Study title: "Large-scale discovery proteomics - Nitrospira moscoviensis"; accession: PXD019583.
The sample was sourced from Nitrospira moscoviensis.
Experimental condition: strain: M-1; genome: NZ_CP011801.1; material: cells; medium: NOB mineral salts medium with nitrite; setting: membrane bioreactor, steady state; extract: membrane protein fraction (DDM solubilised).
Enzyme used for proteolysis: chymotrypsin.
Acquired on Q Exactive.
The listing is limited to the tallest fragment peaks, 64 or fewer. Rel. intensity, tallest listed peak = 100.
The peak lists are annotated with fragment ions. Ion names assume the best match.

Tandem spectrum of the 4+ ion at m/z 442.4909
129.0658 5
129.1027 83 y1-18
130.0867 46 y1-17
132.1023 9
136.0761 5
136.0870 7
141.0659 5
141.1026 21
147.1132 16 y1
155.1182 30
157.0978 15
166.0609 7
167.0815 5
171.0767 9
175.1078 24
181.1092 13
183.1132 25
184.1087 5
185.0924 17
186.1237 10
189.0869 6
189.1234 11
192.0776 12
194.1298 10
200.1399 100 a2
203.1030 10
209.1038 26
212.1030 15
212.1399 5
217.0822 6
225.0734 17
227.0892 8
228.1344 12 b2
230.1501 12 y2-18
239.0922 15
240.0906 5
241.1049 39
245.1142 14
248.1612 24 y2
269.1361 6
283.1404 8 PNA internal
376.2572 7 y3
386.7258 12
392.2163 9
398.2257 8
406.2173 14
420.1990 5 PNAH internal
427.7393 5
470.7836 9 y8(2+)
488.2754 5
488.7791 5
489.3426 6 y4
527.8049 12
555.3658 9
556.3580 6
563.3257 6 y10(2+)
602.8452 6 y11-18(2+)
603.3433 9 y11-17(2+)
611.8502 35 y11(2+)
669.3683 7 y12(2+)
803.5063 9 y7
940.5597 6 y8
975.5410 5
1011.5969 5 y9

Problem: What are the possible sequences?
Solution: NITTDPNAHGKEIKTK
Estimated probability: 0.99
Other possibilities: -

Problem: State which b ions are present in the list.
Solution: b2.